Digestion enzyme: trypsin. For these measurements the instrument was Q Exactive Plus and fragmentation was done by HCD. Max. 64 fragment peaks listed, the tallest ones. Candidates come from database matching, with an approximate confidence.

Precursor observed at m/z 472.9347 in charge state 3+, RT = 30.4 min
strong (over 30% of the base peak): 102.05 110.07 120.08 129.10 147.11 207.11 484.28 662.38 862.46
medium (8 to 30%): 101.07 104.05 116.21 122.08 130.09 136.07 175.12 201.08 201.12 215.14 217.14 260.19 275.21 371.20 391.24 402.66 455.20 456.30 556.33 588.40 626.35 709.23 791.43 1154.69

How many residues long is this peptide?
Residues: 14.

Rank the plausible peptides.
{"KAGNIAAEGTIMIK": 0.99}

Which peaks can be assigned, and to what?
y_1 (147.11); y_2 (260.19); y_3 (391.24); y_6 (662.38); y_7 (791.43); y_8 (862.46); b_4 (371.20); b_5 (484.28); b_7 (626.35); y_1-H2O (129.10); y_1-NH3 (130.09); b_3-H2O++ (120.08); int. AE (201.08); int. TI (215.14); E immonium (102.05); M immonium (104.05)

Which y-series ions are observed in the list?
y1, y2, y3, y6, y7 and y8.

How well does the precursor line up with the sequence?
Taking 472.9342 as the calculated m/z, the error equals +1.2 ppm.